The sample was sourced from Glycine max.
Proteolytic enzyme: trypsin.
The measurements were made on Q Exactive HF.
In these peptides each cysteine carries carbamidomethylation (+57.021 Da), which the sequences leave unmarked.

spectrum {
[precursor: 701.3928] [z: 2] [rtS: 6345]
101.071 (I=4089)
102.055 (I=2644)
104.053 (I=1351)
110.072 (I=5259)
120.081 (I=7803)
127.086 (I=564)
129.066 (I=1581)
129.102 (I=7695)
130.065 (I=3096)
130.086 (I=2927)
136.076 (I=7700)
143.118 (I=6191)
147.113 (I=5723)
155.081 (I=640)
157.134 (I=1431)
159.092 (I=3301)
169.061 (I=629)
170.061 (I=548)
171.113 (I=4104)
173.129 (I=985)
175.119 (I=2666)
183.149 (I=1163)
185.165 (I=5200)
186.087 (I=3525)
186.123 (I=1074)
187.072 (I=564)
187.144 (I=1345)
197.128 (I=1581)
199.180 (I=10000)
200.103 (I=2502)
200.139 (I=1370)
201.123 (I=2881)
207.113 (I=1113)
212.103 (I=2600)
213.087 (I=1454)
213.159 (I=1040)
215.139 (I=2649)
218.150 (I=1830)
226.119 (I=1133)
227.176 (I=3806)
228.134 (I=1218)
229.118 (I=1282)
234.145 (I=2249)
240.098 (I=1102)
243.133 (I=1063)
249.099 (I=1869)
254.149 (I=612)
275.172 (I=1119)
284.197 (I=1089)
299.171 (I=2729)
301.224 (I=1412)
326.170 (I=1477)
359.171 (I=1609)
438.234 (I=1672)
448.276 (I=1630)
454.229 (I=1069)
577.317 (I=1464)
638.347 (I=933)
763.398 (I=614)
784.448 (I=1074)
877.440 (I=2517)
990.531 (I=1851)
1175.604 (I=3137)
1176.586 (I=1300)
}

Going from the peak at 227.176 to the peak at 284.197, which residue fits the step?
The two peaks differ by 57.021; this matches glycine (G), residue mass 57.021.

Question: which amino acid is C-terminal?
Residue: lysine (K).

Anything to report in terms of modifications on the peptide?
No, none.

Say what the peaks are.
ion	m/z
y1+ +K	147.11
y2+ +S	234.15
y4+ +TL	448.28
y5+ +E	577.32
y6+ +W	763.40
y7+ +N	877.44
y8+ +I	990.53
y10+ +GQ	1175.60
b2+ +IL	227.18
b3+ +G	284.20
y1-H2O+	129.10
y1-NH3+	130.09
a2+	199.18
int LGQ	299.17
Imm-Q	101.07
Imm-E	102.06
Imm-W	159.09

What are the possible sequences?
  ILGQINWETLSK | confident, 99%

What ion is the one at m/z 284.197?
The peak at m/z 284.197 belongs to b3+, i.e. the first 3 residues (ILG), charge 1+.

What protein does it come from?
Glutamate--tRNA ligase, chloroplastic/mitochondrial (LOC100787983, K7L0Z1), residues 540 to 551.

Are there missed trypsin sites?
None were missed.